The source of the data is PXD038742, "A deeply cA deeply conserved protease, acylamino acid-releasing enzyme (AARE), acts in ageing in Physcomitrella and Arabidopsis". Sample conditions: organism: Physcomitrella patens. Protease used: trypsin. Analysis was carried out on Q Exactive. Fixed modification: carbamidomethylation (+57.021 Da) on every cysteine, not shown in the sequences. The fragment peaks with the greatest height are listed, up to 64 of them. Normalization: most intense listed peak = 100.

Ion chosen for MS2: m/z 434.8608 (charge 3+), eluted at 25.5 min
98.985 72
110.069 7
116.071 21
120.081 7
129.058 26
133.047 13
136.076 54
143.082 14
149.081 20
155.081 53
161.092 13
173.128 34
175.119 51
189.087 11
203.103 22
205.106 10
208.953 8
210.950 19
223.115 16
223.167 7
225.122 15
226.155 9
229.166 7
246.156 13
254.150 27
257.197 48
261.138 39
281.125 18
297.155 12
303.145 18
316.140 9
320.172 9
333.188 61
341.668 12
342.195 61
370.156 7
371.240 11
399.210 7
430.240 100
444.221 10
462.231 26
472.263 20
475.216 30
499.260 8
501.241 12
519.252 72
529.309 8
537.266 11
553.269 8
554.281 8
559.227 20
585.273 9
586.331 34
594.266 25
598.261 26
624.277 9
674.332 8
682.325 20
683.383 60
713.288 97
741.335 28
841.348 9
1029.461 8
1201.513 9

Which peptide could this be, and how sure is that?
YRYDDAGESAR (99%)

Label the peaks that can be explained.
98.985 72 ?
110.069 7 ?
116.071 21 ?
120.081 7 ?
129.058 26 ?
133.047 13 ?
136.076 54 imm Y
143.082 14 ?
149.081 20 ?
155.081 53 ?
161.092 13 ?
173.128 34 ?
175.119 51 y(1)
189.087 11 ?
203.103 22 ?
205.106 10 ?
208.953 8 ?
210.950 19 ?
223.115 16 ?
223.167 7 ?
225.122 15 ?
226.155 9 ?
229.166 7 ?
246.156 13 y(2)
254.150 27 ?
257.197 48 ?
261.138 39 ?
281.125 18 ?
297.155 12 ?
303.145 18 b(2)-NH3
316.140 9 ?
320.172 9 b(2)
333.188 61 y(3)
341.668 12 ?
342.195 61 ?
370.156 7 ?
371.240 11 ?
399.210 7 ?
430.240 100 ?
444.221 10 y(4)-H2O
462.231 26 y(4)
472.263 20 ?
475.216 30 ?
499.260 8 ?
501.241 12 y(5)-H2O
519.252 72 y(5)
529.309 8 ?
537.266 11 ?
553.269 8 ?
554.281 8 ?
559.227 20 ?
585.273 9 ?
586.331 34 ?
594.266 25 ?
598.261 26 b(4)
624.277 9 ?
674.332 8 ?
682.325 20 ?
683.383 60 ?
713.288 97 b(5)
741.335 28 ?
841.348 9 b(7)
1029.461 8 ?
1201.513 9 ?

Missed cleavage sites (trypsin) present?
The enzyme failed to cut after R2, giving a count of 1.